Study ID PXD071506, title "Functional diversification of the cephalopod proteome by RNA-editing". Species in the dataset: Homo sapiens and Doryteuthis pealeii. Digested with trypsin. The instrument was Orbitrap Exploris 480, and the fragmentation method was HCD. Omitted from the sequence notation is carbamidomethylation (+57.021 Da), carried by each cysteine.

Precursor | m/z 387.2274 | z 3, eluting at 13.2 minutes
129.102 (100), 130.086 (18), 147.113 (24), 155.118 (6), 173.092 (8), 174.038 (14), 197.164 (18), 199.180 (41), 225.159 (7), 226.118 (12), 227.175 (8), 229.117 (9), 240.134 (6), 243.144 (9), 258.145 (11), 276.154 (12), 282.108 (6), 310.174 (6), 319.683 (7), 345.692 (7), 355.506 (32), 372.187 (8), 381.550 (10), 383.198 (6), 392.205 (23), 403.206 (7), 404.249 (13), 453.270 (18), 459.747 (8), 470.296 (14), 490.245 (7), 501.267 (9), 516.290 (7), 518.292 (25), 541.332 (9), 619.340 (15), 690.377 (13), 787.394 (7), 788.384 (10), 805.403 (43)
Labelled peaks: 147.113 [y1]; 276.154 [y2]; 404.249 [y3]; 518.292 [y4]; 619.340 [y5]; 310.174 [y5 2+]; 690.377 [y6]; 345.692 [y6 2+]; 805.403 [y7]; 403.206 [y7 2+]; 459.747 [y8 2+]; 516.290 [y9 2+]; 470.296 [b4]; 541.332 [b5]; 129.102 [y1-H2O]; 130.086 [y1-NH3]; 258.145 [y2-H2O]; 501.267 [y4-NH3]; 787.394 [y7-H2O]; 788.384 [y7-NH3]; 225.159 [b2-NH3]; 453.270 [b4-NH3]; 381.550 [precursor-NH3 3+]; 173.092 [AT internal]; 199.180 [LI-CO internal]; 227.175 [LI internal]; 229.117 [ID internal]; 243.144 [NK internal]; 372.187 [NKE internal]
Likeliest peptide: KLIDATNKEK
Posterior probability: 0.99
Molecular formula: C50H90N14O17; Theoretical neutral mass: 1158.6608 Da; Explained intensity: 78%; Order not shown by the fragments: none